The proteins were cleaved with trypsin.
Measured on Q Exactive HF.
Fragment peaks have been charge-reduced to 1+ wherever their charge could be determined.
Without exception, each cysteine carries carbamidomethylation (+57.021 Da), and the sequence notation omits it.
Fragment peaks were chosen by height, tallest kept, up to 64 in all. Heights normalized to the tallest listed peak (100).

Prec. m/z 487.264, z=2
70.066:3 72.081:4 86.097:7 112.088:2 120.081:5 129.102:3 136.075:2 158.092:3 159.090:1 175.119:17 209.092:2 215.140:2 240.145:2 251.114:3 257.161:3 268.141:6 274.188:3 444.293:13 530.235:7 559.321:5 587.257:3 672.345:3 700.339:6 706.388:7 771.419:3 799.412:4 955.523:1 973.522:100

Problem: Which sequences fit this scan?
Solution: (pyro)-QRFDGIVR
Assignment confidence: 99%

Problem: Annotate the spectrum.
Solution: 175.12 = y1, 274.19 = y2, 444.29 = y4, 559.32 = y5, 706.39 = y6, 268.14 = b2, 530.24 = b4, 587.26 = b5, 700.34 = b6, 799.41 = b7, 158.09 = y1-NH3, 257.16 = y2-NH3, 251.11 = b2-NH3, 240.15 = a2, 672.35 = a6, 771.42 = a7, 973.52 = parent, 72.08 = imm V, 86.10 = imm L/I, 112.09 = imm R-NH3, 120.08 = imm F

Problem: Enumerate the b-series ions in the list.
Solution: b2, b4, b5, b6 and b7.

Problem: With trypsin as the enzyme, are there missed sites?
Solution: The missed-cleavage count is 1, with no cut after R2.

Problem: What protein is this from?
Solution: 60S ribosomal protein L11 (BJF96_g10128, A0A2J8D583), residues 165 to 172.

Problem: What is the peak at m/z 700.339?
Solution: The ion at m/z 700.339 is b6, corresponding to the first 6 residues (QRFDGI), charge 1+.